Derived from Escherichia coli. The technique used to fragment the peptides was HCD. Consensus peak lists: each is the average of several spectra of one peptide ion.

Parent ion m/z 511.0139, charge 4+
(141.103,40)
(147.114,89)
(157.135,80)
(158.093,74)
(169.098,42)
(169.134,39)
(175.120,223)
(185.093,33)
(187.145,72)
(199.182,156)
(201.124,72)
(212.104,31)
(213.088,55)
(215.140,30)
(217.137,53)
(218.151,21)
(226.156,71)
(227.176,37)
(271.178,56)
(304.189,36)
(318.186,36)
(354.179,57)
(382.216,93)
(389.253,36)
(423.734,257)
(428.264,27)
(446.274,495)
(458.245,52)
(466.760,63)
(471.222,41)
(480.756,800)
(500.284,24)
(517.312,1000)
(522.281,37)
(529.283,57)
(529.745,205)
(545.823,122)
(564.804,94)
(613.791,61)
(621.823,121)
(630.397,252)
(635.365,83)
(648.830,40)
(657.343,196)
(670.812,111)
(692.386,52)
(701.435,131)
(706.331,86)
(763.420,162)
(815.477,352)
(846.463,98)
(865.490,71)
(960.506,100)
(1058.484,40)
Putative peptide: HRDLLGAT(+79.97)NPANALAGTLR [almost certain]
Molecular formula: C83H142N29O29P
Explained intensity: 87%
Bonds covered: 12 of 18
Protein match: Nucleoside diphosphate kinase (ndk, P0A763)
Species: Escherichia coli
Annotation: 175.12 -> y1, 389.25 -> y3, 446.27 -> y4, 517.31 -> y5, 630.40 -> y6, 701.44 -> y7, 815.48 -> y8, 522.28 -> b4, 635.37 -> b5, 318.19 -> b5^2, 692.39 -> b6, 763.42 -> b7, 382.22 -> b7^2, 1058.48 -> b9, 529.75 -> b9^2, 613.79 -> b11^2, 670.81 -> b12^2, 706.33 -> b13^2, 471.22 -> b13^3, 158.09 -> y1-NH3, 271.18 -> y2-NH3, 428.26 -> y4-H2O, 500.28 -> y5-NH3, 846.46 -> b8-H3PO4, 423.73 -> b8-H3PO4^2, 960.51 -> b9-H3PO4, 480.76 -> b9-H3PO4^2, 529.28 -> b10-H3PO4^2, 564.80 -> b11-H3PO4^2, 621.82 -> b12-H3PO4^2, 657.34 -> b13-H3PO4^2, 141.10 -> internal-PA-CO, 169.10 -> internal-PA, 187.15 -> internal-TL-CO, 199.18 -> internal-LL-CO, 212.10 -> internal-NP, 215.14 -> internal-TL, 227.18 -> internal-LL, 354.18 -> internal-PANA